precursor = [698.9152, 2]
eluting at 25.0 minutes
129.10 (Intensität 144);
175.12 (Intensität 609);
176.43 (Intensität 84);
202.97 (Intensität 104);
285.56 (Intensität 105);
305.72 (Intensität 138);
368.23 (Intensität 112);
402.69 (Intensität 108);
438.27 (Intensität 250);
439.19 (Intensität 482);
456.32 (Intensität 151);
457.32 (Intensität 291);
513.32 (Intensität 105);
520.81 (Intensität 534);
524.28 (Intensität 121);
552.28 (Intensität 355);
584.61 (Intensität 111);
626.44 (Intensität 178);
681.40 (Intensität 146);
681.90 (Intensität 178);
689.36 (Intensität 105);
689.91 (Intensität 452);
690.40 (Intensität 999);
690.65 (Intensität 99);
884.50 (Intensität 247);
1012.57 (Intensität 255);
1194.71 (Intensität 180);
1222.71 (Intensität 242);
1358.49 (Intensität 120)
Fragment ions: y1 at 175.12, y5 at 626.44, y8 2+ at 520.81, b4 at 513.32, b7 at 884.50, b8 at 1012.57, b10 at 1222.71, y3-NH3 at 368.23, precursor-H2O 2+ at 689.91, precursor-NH3 2+ at 690.40
Candidate: KLDREEIKPIR
Estimated probability: 99%
Modified residues: none; Chemical formula: C61H109N19O18; Precursor mass error: -2.8 ppm; Matched intensity: 53%; Bonds covered: 6 of 10; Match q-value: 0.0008; Protein match: Carnitine O-palmitoyltransferase 1, liver isoform (CPT1A, P50416); Protein positions: 285-295; Taxon: Homo sapiens

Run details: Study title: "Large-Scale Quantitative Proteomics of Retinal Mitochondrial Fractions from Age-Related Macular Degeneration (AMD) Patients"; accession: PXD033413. The sample analysed here came from Homo sapiens. enzyme=trypsin. Instrument = Orbitrap Fusion Lumos.